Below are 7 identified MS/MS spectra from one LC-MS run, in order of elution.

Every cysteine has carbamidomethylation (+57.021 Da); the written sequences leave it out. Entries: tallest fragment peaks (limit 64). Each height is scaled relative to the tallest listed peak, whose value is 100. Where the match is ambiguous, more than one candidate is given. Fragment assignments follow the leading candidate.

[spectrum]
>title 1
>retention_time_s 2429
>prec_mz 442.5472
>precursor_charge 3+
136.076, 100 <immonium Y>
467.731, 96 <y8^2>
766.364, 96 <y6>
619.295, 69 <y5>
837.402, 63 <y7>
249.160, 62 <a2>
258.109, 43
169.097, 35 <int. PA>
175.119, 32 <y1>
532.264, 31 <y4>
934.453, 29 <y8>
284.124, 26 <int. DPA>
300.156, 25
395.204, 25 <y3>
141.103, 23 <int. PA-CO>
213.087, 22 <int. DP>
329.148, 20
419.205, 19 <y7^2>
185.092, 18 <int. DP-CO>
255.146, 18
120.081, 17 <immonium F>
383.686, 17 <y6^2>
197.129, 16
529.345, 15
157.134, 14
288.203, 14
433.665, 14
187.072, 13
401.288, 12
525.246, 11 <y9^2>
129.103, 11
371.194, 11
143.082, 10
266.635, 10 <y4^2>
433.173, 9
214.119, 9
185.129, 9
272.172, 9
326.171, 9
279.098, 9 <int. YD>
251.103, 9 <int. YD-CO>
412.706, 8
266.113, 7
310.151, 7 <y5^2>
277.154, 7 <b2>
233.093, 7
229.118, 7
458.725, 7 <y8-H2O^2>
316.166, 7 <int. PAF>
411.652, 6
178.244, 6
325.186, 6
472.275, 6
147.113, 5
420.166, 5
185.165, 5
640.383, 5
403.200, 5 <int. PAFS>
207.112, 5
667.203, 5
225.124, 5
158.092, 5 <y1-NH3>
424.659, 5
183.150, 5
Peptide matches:
#1 LYDPAFSHGYR [firm]

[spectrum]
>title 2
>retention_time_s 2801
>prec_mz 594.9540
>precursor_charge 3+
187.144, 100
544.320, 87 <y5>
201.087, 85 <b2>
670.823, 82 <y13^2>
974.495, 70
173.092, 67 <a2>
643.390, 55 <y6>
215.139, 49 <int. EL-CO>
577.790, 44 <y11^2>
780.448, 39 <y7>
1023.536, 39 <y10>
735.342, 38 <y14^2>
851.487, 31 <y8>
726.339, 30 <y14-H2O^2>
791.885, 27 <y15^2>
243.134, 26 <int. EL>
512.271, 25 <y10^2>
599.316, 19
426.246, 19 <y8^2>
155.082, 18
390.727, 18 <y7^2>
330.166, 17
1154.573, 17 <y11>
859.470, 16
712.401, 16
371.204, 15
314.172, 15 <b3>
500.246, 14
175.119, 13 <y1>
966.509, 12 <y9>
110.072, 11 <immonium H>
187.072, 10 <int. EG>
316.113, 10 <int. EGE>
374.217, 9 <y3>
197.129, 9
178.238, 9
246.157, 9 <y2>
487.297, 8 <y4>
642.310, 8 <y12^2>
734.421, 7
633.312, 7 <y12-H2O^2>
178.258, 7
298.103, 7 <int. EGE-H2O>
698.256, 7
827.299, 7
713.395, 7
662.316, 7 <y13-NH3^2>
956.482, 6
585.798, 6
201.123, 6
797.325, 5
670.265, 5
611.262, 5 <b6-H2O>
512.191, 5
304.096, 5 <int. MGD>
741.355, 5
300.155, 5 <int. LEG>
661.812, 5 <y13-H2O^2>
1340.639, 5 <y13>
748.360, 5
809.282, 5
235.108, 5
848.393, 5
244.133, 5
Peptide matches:
#1 AELEGEMGDAHVGLQAR [firm]

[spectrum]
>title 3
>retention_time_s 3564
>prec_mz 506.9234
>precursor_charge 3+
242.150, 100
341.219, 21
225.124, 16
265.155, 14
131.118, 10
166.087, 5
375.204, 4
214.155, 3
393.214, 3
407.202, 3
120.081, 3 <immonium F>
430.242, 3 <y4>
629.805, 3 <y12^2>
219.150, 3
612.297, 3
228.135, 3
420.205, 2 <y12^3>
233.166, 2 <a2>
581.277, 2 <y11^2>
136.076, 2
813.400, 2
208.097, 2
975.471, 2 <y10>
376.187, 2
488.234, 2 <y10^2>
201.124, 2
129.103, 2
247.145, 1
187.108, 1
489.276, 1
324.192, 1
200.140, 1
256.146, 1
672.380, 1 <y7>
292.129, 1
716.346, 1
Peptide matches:
#1 FLPWGMDGGKPGTR [good]

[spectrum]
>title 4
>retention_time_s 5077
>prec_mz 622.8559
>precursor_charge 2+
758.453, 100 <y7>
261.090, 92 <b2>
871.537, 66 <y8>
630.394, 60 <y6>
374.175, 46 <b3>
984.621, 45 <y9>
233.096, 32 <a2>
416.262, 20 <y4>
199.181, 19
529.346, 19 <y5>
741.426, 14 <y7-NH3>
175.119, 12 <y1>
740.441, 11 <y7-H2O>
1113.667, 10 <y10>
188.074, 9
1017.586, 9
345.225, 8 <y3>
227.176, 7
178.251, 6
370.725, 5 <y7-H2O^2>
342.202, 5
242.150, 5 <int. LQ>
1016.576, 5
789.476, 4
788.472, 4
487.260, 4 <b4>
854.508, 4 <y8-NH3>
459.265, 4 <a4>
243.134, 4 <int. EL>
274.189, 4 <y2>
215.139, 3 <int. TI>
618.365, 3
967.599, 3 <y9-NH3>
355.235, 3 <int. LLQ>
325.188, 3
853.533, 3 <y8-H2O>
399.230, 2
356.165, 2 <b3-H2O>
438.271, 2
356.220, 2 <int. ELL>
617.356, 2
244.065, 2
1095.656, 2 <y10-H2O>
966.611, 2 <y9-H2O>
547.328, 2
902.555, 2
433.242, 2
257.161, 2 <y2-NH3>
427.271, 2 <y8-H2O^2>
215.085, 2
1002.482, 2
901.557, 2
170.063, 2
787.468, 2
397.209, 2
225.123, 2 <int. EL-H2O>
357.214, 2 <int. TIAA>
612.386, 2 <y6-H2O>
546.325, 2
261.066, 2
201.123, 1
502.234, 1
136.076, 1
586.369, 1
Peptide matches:
#1 MELLQTIAAVR [firm]
Probable co-eluting peptide: LIDLGIALGSAAK (2+), giving 227.176 [b2], 342.202 [b3], 433.242 [y5], 546.325 [y6], 787.468 [y9]

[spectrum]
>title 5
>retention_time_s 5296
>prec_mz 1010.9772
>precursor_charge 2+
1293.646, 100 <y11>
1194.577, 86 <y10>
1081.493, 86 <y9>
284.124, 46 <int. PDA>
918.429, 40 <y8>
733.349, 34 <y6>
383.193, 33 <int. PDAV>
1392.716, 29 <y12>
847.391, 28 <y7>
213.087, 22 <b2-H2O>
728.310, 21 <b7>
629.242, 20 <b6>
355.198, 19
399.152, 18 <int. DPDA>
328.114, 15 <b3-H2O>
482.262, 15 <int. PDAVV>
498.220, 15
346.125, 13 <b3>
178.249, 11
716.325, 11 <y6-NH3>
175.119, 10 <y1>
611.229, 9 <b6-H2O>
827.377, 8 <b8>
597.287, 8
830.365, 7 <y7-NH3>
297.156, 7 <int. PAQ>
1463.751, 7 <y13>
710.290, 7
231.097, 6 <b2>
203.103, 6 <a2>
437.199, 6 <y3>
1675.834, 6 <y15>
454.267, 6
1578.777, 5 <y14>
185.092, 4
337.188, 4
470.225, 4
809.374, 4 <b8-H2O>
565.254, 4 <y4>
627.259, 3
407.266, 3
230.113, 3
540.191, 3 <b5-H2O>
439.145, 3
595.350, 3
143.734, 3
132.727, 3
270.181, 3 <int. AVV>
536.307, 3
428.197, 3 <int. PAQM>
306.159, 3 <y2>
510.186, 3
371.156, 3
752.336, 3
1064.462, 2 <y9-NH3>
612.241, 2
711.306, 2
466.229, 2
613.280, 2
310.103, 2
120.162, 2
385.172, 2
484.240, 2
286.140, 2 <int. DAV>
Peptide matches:
#1 TEDPDAVVIYANPAQMMR [firm]

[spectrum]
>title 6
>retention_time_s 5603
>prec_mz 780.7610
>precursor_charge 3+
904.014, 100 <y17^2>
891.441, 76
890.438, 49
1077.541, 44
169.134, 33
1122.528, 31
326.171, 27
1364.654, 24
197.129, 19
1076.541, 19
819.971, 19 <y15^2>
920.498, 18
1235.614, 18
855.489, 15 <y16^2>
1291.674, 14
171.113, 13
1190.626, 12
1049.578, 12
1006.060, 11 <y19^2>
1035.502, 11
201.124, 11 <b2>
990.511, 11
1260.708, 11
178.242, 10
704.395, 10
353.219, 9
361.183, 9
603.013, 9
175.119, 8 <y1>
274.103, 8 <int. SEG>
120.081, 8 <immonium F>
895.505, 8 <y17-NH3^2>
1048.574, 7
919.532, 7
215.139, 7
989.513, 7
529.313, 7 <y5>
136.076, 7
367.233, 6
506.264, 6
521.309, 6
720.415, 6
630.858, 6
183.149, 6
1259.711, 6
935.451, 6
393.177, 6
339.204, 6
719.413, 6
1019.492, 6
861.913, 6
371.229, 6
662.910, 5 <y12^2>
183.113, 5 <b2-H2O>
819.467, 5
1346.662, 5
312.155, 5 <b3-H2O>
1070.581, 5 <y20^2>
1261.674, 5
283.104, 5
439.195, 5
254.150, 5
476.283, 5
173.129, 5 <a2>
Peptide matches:
#1 LSEGFPAGQEVTVNLLRPLSGR [good]

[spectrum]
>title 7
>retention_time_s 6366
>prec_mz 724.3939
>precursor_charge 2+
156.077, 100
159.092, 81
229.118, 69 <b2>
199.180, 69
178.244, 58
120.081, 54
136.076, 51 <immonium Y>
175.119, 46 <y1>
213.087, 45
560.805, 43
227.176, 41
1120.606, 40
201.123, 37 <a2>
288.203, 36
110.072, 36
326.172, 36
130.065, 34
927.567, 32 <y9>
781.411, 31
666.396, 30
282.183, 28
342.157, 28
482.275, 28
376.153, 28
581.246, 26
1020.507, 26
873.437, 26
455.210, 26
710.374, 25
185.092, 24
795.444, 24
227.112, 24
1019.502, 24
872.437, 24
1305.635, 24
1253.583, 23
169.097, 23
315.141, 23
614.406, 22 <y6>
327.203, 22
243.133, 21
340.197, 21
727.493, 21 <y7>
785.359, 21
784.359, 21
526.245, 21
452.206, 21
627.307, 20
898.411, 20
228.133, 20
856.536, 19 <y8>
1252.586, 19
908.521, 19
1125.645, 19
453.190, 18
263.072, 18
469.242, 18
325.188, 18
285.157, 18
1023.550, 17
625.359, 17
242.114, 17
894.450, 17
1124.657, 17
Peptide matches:
#1 LDYEAELAVVIGR [firm]

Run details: Taxonomy: Moorella thermoacetica ATCC 39073. Recorded for this sample: strain: ATCC 39073. Proteins were digested with trypsin. The instrument in this experiment was Orbitrap Fusion Lumos; ions were fragmented by HCD.